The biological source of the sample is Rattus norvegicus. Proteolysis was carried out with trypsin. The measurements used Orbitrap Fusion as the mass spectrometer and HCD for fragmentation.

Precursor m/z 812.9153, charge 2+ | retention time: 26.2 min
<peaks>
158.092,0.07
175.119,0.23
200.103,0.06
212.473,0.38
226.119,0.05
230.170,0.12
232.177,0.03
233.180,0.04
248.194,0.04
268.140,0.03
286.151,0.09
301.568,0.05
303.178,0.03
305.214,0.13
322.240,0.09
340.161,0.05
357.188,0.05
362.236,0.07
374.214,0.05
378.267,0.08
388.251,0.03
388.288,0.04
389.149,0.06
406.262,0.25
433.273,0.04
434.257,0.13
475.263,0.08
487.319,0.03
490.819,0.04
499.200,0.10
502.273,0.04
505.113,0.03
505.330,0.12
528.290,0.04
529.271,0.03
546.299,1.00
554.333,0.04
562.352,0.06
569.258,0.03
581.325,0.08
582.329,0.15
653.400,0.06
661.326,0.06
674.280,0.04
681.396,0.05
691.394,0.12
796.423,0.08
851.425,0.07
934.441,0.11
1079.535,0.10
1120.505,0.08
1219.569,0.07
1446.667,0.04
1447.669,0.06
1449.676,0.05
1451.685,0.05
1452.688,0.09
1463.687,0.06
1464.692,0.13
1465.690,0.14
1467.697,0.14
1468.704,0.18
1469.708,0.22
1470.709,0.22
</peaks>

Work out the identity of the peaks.
| m/z | ion |
|---|---|
| 175.12 | y1 |
| 303.18 | y2 |
| 374.21 | y3 |
| 475.26 | y4 |
| 546.30 | y5 |
| 661.33 | y6 |
| 934.44 | y8 |
| 1120.51 | y10 |
| 1219.57 | y11 |
| 406.26 | b1 |
| 505.33 | b2 |
| 562.35 | b3 |
| 691.39 | b4 |
| 851.43 | b5 |
| 1079.54 | b7 |
| 158.09 | y1-NH3 |
| 286.15 | y2-NH3 |
| 357.19 | y3-NH3 |
| 528.29 | y5-H2O |
| 529.27 | y5-NH3 |
| 487.32 | b2-H2O |
| 378.27 | a1 |
| 200.10 | internal AQ |
| 389.15 | internal C[Carbamidomethyl]LD |
| 305.21 | cleaved tag |

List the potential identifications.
{"[TMTpro]-TVGEC[Carbamidomethyl]LDATAQR": 0.99}

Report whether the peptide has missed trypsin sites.
Zero missed sites.

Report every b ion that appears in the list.
b1, b2, b3, b4, b5 and b7.

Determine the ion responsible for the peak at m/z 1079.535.
The ion b7 accounts for m/z 1079.535: the first 7 residues (TVGECLD), charge 1+.

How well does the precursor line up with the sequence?
That is an error of -3.1 ppm, since the calculated m/z is 812.9178.